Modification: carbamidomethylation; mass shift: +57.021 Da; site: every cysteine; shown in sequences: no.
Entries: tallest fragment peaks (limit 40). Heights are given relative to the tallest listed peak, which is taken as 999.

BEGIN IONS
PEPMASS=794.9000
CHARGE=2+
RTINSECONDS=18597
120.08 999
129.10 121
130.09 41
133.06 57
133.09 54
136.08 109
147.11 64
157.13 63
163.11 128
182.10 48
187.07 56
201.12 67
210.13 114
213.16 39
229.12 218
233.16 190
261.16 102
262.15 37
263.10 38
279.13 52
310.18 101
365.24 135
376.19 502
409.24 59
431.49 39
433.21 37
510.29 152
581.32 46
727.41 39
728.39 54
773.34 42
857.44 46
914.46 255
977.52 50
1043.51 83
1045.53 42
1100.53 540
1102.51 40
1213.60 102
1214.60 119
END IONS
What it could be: {"LDFLGEGQ[Deamidated]FATVYK": 0.99}
Share of listed intensity explained: 81% | Neutral mass: 1587.785 Da
Labelled peaks: immonium F at 120.08, y10 at 1100.53, b3 at 376.19, y8 at 914.46, b2 at 229.12, int FL-CO at 233.16, y4 at 510.29, y1-H2O at 129.10, y11 iso1 at 1214.60, immonium Y at 136.08, y11 at 1213.60, int FL at 261.16, y2 at 310.18, y9 at 1043.51, a2 at 201.12, y1 at 147.11, y3 at 409.24, int GE at 187.07, y6 at 728.39, y5 at 581.32, y7 at 857.44, y1-NH3 at 130.09, int DF at 263.10, int DFLG at 433.21

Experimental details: The sample was prepared from Homo sapiens. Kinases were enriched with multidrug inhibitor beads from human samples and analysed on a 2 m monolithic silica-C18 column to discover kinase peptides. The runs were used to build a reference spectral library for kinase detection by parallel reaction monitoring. Sample conditions: extract: multidrug inhibitor bead kinase enrichment; method: 2 m monolithic silica-C18 column, Q Exactive. The protease here was trypsin. The data were collected using HCD fragmentation.